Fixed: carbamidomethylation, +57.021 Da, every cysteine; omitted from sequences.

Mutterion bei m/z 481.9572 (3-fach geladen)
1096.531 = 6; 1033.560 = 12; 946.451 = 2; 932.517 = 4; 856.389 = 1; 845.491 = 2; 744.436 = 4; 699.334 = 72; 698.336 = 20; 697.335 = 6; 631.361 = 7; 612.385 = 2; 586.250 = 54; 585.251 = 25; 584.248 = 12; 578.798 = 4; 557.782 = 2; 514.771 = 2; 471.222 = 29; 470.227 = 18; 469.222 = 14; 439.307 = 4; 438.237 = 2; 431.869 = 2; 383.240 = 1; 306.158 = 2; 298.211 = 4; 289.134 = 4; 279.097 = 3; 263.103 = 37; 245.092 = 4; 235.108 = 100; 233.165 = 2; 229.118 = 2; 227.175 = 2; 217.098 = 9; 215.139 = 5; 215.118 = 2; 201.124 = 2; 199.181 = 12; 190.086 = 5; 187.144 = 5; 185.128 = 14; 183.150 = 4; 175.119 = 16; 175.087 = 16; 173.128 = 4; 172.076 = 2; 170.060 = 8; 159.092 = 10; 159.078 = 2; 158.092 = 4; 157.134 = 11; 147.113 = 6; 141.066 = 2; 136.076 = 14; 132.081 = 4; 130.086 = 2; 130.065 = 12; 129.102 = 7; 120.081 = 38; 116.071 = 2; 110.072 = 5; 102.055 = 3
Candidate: IALITSTLFTHVK
Conf.: 99%
Mods: none
Formula: C68H114N16O18
Precursor mass error: +0.0 ppm
Matched intensity: 17%
Backbone bonds with an ion: 9 of 12
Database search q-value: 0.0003
Protein match: Synembryn-A (NEMVEDRAFT_v1g90876, A7RRI1)
Position in protein: 185-197
Species: Nematostella vectensis
Measured neutral mass: 1442.850 Da
Annotation: 120.08 [imm F] | 185.13 [b2] | 1033.56 [y9] | 157.13 [a2] | 129.10 [y1-H2O] | 631.36 [y5] | 147.11 [y1] | 110.07 [imm H] | 932.52 [y8] | 298.21 [b3] | 744.44 [y6] | 130.09 [y1-NH3] | 845.49 [y7] | 383.24 [y3]

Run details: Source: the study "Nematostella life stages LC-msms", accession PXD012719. Origin (species): Nematostella vectensis. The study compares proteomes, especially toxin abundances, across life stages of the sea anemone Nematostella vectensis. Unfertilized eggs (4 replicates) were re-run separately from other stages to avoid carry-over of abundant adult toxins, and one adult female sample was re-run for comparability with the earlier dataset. The proteins were cleaved with trypsin. Acquired on Q Exactive. Note that fragments of known charge are reported as if singly charged.